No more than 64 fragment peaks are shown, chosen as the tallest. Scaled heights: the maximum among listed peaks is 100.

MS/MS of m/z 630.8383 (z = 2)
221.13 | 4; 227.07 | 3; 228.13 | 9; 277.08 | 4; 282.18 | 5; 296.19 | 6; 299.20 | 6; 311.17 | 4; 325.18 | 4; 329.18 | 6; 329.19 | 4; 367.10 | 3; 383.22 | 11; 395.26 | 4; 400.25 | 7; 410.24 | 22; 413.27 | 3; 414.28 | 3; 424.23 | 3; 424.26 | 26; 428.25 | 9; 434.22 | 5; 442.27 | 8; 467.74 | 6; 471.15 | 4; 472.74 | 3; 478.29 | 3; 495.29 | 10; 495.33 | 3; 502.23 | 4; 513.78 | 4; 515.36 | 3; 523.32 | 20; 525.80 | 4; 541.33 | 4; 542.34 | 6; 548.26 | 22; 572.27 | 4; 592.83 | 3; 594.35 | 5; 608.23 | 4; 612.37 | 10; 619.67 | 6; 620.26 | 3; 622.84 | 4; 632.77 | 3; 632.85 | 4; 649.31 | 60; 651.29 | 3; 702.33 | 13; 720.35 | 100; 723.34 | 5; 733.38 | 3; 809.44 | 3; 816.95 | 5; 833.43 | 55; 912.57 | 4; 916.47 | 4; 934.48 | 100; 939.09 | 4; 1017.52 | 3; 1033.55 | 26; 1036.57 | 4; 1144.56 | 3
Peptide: AGVVTIATNMAGR
Certainty: 99%
PTMs: none | Chemical formula: C52H93N17O17S | Calculated mass: 1259.6656 Da | Mass error: -2.8 ppm | From protein: Protein translocase subunit SecA (secA, A0A1M5JL05) | Location: 677-689 | Taxon: Flavobacterium johnsoniae
Annotated peaks: b3 (228.13), b5-H2O (410.24), int. VVTI (413.27), b5 (428.25), y4 (434.22), y9²⁺ (467.74), b6-H2O (523.32), b6 (541.33), y5 (548.26), b7-H2O (594.35), b7 (612.37), y6 (649.31), y7-H2O (702.33), y7 (720.35), b9-H2O (809.44), y8 (833.43), y9-H2O (916.47), y9 (934.48), y10 (1033.55)

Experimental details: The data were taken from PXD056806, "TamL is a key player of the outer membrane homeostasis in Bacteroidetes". The sample comes from Flavobacterium johnsoniae. The sample: medium: CYE medium. For digestion, trypsin was used. Run on timsTOF Pro.